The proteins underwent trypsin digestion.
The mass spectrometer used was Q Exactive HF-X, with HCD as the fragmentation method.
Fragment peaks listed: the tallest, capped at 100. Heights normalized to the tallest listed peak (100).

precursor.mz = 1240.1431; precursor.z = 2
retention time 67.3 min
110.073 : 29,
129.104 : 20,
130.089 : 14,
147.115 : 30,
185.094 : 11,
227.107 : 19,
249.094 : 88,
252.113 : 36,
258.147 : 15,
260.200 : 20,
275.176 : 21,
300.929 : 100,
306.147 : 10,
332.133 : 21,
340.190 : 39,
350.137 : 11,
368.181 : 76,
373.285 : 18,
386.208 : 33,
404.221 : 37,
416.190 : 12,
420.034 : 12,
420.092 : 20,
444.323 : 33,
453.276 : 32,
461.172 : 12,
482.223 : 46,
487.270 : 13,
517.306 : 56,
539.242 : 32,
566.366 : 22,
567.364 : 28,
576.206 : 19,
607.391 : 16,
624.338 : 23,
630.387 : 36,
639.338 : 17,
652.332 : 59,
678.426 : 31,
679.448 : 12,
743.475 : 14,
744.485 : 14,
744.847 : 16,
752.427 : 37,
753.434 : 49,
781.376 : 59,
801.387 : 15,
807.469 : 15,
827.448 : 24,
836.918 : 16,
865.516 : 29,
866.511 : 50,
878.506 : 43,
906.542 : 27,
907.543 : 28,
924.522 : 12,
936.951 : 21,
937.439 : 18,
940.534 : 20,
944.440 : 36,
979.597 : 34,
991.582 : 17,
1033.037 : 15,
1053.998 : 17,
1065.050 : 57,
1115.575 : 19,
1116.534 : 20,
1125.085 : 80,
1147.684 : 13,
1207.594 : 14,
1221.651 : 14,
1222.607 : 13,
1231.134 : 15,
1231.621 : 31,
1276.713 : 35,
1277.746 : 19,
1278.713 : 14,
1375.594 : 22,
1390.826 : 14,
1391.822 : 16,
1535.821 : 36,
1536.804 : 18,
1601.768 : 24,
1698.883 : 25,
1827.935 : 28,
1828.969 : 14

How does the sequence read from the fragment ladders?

The 2+ precursor ion, m/z 1240.1431, has neutral mass 2478.272 Da.

y ladder, starting at 19.018 for water plus a proton, read from the C-terminus:
y1 147.115: +128.097 = K
y2 260.200: +113.085 = L/I
y3 373.285: +113.085 = L/I
y4 444.323: +71.038 = A
y5 607.391: +163.068 = Y
y6 678.426: +71.035 = A
y7 807.469: +129.043 = E
y8 878.506: +71.037 = A
y9 991.582: +113.076 = L/I
y 1535.821: +544.239 = a stretch of undetermined residues
y 1698.883: +163.062 = Y
y 1827.935: +129.052 = E
From the end of the y ladder to the whole peptide (MH+): 651.34 = a stretch of undetermined residues

b series, read from the N-terminus, starting from a proton (1.007):
b 368.181: +367.174 = a stretch of undetermined residues
b 482.223: +114.042 = N
b 539.242: +57.019 = G
b 652.332: +113.090 = L/I
b 781.376: +129.044 = E
b 944.440: +163.064 = Y
b 1375.594: +431.154 = a stretch of undetermined residues
b 1601.768: +226.174 = a mass that would fit L/I + L/I

Joining the ladders at b 1375.594 and y 991.582: 113.11 = L/I

These steps get as far as [367.174]NGLEY[431.154]LLAEAYALLK, leaving the gaps open. Any L could be I.

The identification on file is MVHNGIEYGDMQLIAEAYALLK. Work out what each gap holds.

- MVH: calculated 367.168, observed 367.174
- GDMQ: calculated 431.147, observed 431.154
Calculated mass 2478.229 Da; observed 2478.272 Da.

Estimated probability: 99%
Annotated peaks:
- y1 +K, 147.115
- y2 +L, 260.200
- y3 +L, 373.285
- y4 +A, 444.323
- y5 +Y, 607.391
- y6 +A, 678.426
- y7 +E, 807.469
- y8 +A, 878.506
- y9 +I, 991.582
- y14, 1535.821
- y15 +Y, 1698.883
- y16 +E, 1827.935
- y20²⁺, 1125.085
- b3 +MVH, 368.181
- b4 +N, 482.223
- b5 +G, 539.242
- b6 +I, 652.332
- b7 +E, 781.376
- b8 +Y, 944.440
- b12, 1375.594
- b13²⁺ +L, 744.847
- b14 +I, 1601.768
- b14²⁺, 801.387
- b17²⁺ +AEA, 936.951
- b19²⁺ +YA, 1053.998
- y1-H2O, 129.104
- y1-NH3, 130.089
- a3, 340.190
- a6, 624.338
- prec-H2O²⁺, 1231.134
- prec-NH3²⁺, 1231.621
- int(AYA), 306.147
- int(EYG), 350.137
- immonium H, 110.073
Further peaks fit a co-eluting peptide: M(ox)TTPSM(ox)EDYIEQIYLLIEQK [z=2] - b2 249.094, y2 275.176, y3 404.221, y4 517.306, y5 630.387, y6 743.475, y7 906.542, y9 1147.684